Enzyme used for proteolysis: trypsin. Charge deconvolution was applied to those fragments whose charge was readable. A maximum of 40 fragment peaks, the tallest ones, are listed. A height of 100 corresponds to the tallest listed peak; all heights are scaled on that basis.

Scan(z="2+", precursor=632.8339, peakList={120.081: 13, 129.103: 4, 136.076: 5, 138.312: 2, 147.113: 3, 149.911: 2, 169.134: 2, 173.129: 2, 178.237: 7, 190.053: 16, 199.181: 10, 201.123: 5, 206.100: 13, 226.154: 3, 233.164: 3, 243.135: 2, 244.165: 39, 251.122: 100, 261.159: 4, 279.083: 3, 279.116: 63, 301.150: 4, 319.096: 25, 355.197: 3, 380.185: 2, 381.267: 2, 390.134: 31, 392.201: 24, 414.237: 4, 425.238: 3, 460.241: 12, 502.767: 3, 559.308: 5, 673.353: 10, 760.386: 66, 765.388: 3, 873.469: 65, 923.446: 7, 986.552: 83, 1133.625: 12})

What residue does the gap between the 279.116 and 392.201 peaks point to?
Spacing 113.085 -> leucine or isoleucine (L/I), residue mass 113.084.

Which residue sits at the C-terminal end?
Lysine (K)

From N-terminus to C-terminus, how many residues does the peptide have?
11 residues long.

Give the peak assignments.
y1 = 147.113, y2 = 244.165, y4 = 460.241, y5 = 559.308, y6 = 673.353, y7 = 760.386, y8 = 873.469, y9 = 986.552, y10 = 1133.625, b2 = 279.116, b3 = 392.201, y1-H2O = 129.103, y2-H2O = 226.154, y3-H2O = 355.197, a2 = 251.122, int. LS-CO = 173.129, int. LS = 201.123, int. FL-CO = 233.164, int. FL = 261.159, int. SNV = 301.150, int. LSNV = 414.237, immonium F = 120.081

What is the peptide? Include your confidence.
MFLLSNVSEPK
Confidence in the match: 99%

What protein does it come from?
Vacuolar protein sorting-associated protein 16 homolog (LOC113505783, A0A7E5WW71, Trichoplusia ni), residues 153 to 163.